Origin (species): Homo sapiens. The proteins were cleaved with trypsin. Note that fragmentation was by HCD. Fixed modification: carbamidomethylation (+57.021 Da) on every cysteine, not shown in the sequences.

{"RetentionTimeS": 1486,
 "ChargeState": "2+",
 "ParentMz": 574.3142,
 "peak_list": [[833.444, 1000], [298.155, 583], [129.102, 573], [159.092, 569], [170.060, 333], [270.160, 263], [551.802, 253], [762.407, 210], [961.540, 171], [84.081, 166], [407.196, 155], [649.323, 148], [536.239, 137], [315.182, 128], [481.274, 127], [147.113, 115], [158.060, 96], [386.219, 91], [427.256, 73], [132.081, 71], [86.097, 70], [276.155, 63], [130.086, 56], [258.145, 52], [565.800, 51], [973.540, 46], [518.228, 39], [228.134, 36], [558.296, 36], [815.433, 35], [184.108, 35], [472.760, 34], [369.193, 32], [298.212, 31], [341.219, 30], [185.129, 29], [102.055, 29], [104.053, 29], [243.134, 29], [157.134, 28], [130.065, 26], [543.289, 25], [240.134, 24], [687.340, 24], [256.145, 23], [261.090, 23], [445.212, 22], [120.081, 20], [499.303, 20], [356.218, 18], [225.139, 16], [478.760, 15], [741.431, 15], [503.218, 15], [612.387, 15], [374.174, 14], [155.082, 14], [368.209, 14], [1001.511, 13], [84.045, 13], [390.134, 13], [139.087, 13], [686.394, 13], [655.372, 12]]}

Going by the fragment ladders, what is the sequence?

Precursor neutral mass is 1146.614 Da (m/z 574.3142, charge state 2+).

y-ion series, C-terminus onward, starting at 19.018 (water plus a proton):
y1 147.113: +128.095 = K
y2 276.155: +129.042 = E
y3 407.196: +131.041 = M
y4 536.239: +129.043 = E
y5 649.323: +113.084 = L/I
y6 762.407: +113.084 = L/I
y7 833.444: +71.037 = A
y8 961.540: +128.096 = K
From the final y ion to the whole peptide (MH+): 186.08 = W

b series (read from the N-terminus; start 1.007, a proton):
b2 315.182: +314.175 = a gap that fits K + W (order open)
b3 386.219: +71.037 = A
b4 499.303: +113.084 = L/I
b5 612.387: +113.084 = L/I
b6 741.431: +129.044 = E
b8 1001.511: +260.080 = a gap that fits E + M (order open)
Subtract the last b ion from the whole peptide (MH+, less water): 128.10 = K

The spectrum is assigned to WKALIEMEK, calculated mass 1146.611 Da. These steps cannot tell L from I.

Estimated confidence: firm
Matched peaks:
833.444 → y7
298.155 → b2-NH3
129.102 → y1-H2O
159.092 → W immonium
762.407 → y6
961.540 → y8
84.081 → K-NH3 immonium
407.196 → y3
649.323 → y5
536.239 → y4
315.182 → b2
481.274 → y8²⁺
147.113 → y1
386.219 → b3
427.256 → internal-ALIE
86.097 → L/I immonium
276.155 → y2
130.086 → y1-NH3
258.145 → y2-H2O
565.800 → parent-NH3²⁺
518.228 → y4-H2O
815.433 → y7-H2O
472.760 → y8-NH3²⁺
369.193 → b3-NH3
298.212 → internal-ALI
185.129 → internal-AL
102.055 → E immonium
104.053 → M immonium
243.134 → internal-IE
157.134 → internal-AL-CO
261.090 → internal-EM
499.303 → b4
356.218 → internal-LIE
741.431 → b6
503.218 → internal-IEME
612.387 → b5
374.174 → internal-IEM
368.209 → b3-H2O
1001.511 → b8
84.045 → E-H2O immonium
390.134 → internal-EME